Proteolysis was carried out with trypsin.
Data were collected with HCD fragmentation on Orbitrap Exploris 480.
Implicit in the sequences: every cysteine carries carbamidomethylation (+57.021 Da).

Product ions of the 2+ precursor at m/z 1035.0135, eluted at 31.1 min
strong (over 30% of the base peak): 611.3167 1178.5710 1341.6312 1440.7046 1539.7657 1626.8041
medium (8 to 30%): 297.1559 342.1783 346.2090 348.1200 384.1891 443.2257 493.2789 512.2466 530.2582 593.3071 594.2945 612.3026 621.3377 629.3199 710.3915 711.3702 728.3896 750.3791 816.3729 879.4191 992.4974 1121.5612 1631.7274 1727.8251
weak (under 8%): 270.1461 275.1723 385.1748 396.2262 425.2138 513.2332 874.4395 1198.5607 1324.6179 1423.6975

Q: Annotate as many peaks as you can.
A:
y2+	275.17
y3+	346.21
y4+	493.28
y5+	621.34
y6+	750.38
y7+	879.42
y8+	992.50
y9+	1121.56
y10+	1178.57
y11+	1341.63
y12+	1440.70
y13+	1539.77
y14+	1626.80
b4+	342.18
b5+	443.23
b6+	530.26
b7+	629.32
b8+	728.39
y11-NH3+	1324.62
b5-H2O+	425.21
b6-H2O+	512.25
b6-NH3+	513.23
b7-H2O+	611.32
b7-NH3+	612.30
b8-H2O+	710.39
b8-NH3+	711.37
b9-NH3+	874.44

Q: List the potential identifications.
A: AGVNTSVVYGELEEQFAQK (99%)

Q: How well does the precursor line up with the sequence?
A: Using the theoretical m/z of 1035.0129, one obtains an error of +0.6 ppm.

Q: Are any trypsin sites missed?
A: Missed cleavages: none.

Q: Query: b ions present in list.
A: b4, b5, b6, b7 and b8.